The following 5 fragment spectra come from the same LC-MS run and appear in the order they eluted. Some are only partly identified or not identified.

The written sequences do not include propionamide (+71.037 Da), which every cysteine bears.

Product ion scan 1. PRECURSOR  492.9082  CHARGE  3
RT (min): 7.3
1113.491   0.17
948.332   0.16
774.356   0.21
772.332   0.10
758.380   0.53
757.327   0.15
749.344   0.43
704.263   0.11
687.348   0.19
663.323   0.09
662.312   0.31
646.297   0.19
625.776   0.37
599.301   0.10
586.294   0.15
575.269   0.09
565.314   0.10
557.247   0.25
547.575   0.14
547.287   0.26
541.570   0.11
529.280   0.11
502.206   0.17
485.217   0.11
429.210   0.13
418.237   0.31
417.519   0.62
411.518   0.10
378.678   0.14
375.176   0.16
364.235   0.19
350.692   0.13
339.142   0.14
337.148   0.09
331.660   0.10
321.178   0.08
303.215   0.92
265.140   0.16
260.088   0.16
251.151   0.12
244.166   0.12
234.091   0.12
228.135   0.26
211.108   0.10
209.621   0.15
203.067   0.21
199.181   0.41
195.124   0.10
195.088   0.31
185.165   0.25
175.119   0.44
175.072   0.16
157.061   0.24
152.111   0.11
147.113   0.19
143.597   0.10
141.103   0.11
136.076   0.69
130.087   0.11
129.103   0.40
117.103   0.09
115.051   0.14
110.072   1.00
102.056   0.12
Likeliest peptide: IIHGSGYSDEDKR (leaning, 80%); IIHGSGYSDEDRK (doubtful, 15%)
The evidence is split between these peptides.
Observed mass: 1475.703 Da
Fragment matches (top candidate):
102.056  immonium E
110.072  immonium H
136.076  immonium Y
143.597  y2-NH3++
152.111  y2++
175.072  SD-CO internal
175.119  y1
195.088  HG internal
199.181  a2
203.067  SD internal
251.151  IH internal
265.140  y4-H2O++
303.215  y2
331.660  y5++
339.142  HGSG internal
364.235  b3
375.176  y6++
417.519  y11+++
485.217  y8++
529.280  y4-H2O
547.287  y4
557.247  y10++
565.314  b6
625.776  y11++
662.312  y5
749.344  y6
1113.491  y10

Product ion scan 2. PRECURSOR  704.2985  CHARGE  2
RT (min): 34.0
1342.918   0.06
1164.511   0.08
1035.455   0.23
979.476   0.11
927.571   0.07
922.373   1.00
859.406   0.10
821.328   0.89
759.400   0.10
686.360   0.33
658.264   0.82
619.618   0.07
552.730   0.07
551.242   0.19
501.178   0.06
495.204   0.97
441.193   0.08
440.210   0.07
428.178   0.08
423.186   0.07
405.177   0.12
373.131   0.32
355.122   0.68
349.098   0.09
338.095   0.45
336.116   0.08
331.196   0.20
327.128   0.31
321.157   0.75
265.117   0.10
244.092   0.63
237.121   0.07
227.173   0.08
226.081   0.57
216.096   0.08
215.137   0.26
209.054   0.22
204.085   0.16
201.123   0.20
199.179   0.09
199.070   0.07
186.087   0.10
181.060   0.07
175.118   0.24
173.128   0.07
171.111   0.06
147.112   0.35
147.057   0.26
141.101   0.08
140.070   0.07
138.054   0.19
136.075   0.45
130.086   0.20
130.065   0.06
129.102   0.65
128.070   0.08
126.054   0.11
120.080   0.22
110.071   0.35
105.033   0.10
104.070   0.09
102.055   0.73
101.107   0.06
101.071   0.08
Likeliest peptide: ENELTYYCCK (confident, 99%)
Formula: C60H90N14O21S2 | Backbone bonds with an ion: 8 of 9 | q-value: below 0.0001 | Observed mass: 1406.582 Da
Fragment matches:
101.107  immonium K
102.055  a1
129.102  y1-H2O
130.086  y1-NH3
136.075  immonium Y
147.112  y1
215.137  LT internal
216.096  a2
226.081  b2-H2O
237.121  TY-CO internal
244.092  b2
265.117  TY internal
321.157  y2
349.098  CC internal
355.122  b3-H2O
373.131  b3
428.178  TYY internal
495.204  y3
501.178  YYC internal
658.264  y4
821.328  y5
922.373  y6
1035.455  y7
1164.511  y8

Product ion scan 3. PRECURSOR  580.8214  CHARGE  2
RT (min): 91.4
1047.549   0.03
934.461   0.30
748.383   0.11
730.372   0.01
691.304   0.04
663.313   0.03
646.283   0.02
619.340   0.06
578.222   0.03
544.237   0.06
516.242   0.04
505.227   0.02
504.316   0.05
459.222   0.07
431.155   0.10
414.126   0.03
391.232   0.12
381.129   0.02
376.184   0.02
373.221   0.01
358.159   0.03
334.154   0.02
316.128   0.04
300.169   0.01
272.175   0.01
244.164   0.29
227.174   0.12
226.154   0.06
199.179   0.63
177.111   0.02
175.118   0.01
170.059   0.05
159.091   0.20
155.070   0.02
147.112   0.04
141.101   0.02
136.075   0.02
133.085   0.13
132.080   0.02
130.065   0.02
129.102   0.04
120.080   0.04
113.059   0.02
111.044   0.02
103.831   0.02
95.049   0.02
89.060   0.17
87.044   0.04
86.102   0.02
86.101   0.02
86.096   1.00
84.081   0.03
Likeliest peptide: IIWEDIFPK (confident, 99%)
Formula: C58H85N11O14 | Backbone bonds with an ion: 8 of 8 | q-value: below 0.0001 | Observed mass: 1159.628 Da
Fragment matches:
84.081  immonium K-NH3
86.096  immonium L/I
120.080  immonium F
129.102  y1-H2O
147.112  y1
159.091  immonium W
199.179  a2
226.154  y2-H2O
227.174  b2
244.164  y2
272.175  IW-CO internal
300.169  IW internal
316.128  WE internal
358.159  EDI internal
373.221  y3-H2O
376.184  DIF internal
391.232  y3
431.155  WED internal
459.222  y7-NH3++
504.316  y4
505.227  EDIF internal
544.237  IWED internal
619.340  y5
730.372  y6-H2O
748.383  y6
934.461  y7
1047.549  y8

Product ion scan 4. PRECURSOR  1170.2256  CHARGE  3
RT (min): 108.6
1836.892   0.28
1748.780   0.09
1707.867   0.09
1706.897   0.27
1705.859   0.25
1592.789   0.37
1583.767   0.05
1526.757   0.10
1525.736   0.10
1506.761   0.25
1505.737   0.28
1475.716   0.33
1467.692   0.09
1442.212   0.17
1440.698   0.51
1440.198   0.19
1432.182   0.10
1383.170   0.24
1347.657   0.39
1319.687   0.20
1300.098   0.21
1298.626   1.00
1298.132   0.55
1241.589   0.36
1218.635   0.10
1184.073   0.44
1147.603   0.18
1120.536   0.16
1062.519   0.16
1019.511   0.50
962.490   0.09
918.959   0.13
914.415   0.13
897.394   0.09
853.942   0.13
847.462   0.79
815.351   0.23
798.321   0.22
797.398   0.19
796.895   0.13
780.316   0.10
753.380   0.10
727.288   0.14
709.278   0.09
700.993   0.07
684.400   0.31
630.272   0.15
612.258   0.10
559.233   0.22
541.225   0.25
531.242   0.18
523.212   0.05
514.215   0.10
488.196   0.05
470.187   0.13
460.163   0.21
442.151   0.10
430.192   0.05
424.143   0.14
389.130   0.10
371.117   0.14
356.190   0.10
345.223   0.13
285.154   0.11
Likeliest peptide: AEGSDVANAVLDGADCIMLSGETAKGDYPLEAVR (confident, 99%)
Formula: C147H238N40O55S2 | Backbone bonds with an ion: 21 of 33 | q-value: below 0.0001 | Observed mass: 3507.655 Da
Fragment matches:
285.154  VAN internal
345.223  y3
356.190  VANA internal
389.130  EGSD internal
442.151  b5-H2O
460.163  b5
531.242  a6
541.225  b6-H2O
559.233  b6
612.258  b7-H2O
630.272  b7
684.400  y6
727.288  b8-NH3
753.380  y14++
796.895  y15++
797.398  y15++ isotope
798.321  b9-NH3
815.351  b9
847.462  y7
897.394  b10-NH3
914.415  b10
918.959  y17++
962.490  y8
1019.511  y9
1062.519  y19++
1147.603  y10
1184.073  y22++
1218.635  y11
1241.589  y23++
1298.132  y24++
1298.626  y24++ isotope
1319.687  y12
1347.657  y25++
1383.170  y26++
1440.198  y27++
1440.698  y27++ isotope
1475.716  y28++
1505.737  y14
1592.789  y15
1705.859  y16
1836.892  y17

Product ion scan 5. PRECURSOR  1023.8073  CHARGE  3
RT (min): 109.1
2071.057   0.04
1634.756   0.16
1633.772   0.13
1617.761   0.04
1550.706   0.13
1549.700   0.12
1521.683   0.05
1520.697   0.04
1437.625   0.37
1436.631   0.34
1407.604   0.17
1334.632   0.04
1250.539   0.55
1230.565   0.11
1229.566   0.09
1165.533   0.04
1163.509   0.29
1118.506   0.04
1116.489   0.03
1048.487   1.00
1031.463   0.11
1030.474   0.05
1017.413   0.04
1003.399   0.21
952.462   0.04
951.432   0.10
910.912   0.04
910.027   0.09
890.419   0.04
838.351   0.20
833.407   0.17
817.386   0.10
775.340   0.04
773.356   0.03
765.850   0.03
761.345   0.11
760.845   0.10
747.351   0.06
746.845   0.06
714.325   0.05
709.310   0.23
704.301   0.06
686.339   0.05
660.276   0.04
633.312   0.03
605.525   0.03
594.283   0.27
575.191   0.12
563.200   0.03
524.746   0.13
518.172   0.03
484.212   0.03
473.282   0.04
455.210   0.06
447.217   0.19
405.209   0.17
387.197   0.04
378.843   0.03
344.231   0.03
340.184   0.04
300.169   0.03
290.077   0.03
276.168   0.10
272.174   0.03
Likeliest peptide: FKEPPAYGPMCDILWSDPLEDFGNEK (confident, 99%)
Formula: C140H201N31O43S2 | Backbone bonds with an ion: 15 of 25 | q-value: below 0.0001 | Observed mass: 3068.400 Da
Fragment matches:
272.174  LW-CO internal
276.168  b2
290.077  CD internal
300.169  LW internal
340.184  PLE internal
387.197  b3-H2O
405.209  b3
447.217  y4
455.210  DPLE internal
518.172  PMCD internal
524.746  y9++
594.283  y5
704.301  b12++
709.310  y6
760.845  b13++
761.345  b13++ isotope
817.386  b14++
833.407  b7
838.351  y7
890.419  b8
951.432  y8
1030.474  y9-H2O
1031.463  y9-NH3
1048.487  y9
1163.509  y10
1229.566  b21-H2O++
1250.539  y11
1407.604  b12
1436.631  y12
1437.625  y12 isotope
1520.697  b13
1549.700  y13
1550.706  y13 isotope
1633.772  b14

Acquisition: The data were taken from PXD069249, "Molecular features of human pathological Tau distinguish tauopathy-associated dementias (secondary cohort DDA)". Source organism: Homo sapiens. Pathological Tau was isolated from post-mortem brain tissue of people with different tauopathies to find disease-specific molecular features. This subset compares progressive supranuclear palsy, corticobasal degeneration and Pick's disease in one brain region (Brodmann area 39). The sample: material: brain tissue, Brodmann area 39; extract: sarkosyl-insoluble fraction; clinical group: Pick's disease. The proteins underwent trypsin digestion. Acquisition details: instrument Q Exactive HF, fragmentation HCD.